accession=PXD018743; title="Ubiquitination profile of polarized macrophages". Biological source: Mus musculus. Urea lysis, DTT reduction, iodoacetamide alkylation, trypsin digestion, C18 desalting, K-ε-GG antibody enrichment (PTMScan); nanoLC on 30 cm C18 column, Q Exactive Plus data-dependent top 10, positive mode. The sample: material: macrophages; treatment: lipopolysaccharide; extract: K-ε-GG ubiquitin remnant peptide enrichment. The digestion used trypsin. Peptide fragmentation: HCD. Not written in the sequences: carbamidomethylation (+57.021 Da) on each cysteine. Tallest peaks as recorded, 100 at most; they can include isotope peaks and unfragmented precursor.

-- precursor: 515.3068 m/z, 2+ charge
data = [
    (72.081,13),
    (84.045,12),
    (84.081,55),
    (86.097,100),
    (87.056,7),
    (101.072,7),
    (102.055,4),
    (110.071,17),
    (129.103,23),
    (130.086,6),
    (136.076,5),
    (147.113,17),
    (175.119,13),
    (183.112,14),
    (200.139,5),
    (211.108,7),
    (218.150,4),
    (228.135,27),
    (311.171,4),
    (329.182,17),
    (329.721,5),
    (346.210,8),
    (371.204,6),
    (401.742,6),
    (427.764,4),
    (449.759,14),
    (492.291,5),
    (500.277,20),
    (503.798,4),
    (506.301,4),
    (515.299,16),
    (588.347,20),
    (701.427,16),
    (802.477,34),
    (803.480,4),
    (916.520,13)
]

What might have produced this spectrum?
LNTLK(+114.04)QAK
Confidence in the match: secure

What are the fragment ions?
imm L/I	86.10
imm K-NH3	84.08
y6+	802.48
b2+	228.14
y1-H2O+	129.10
y4+	588.35
b3+	329.18
y1+	147.11
y5+	701.43
y7-H2O++	449.76
y7+	916.52
imm Q-NH3	84.05
y3+	346.21
imm N	87.06
imm Q	101.07
b2-NH3+	211.11
y6++	401.74
y1-NH3+	130.09
K(+114.04)Q internal	371.20
a2+	200.14
b3-H2O+	311.17
y6+ M+1	803.48
prec-H2O++	506.30
y2+	218.15

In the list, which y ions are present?
y1, y2, y3, y4, y5, y6 and y7.

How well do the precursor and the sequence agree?
Referenced to the computed m/z of 515.3062, the error is +1.2 ppm.

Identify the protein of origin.
BLOC-2 complex member HPS5 (Hps5, P59438), residues 152 to 159; the same sequence is also encoded elsewhere (other genes: 1).

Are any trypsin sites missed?
The peptide contains none.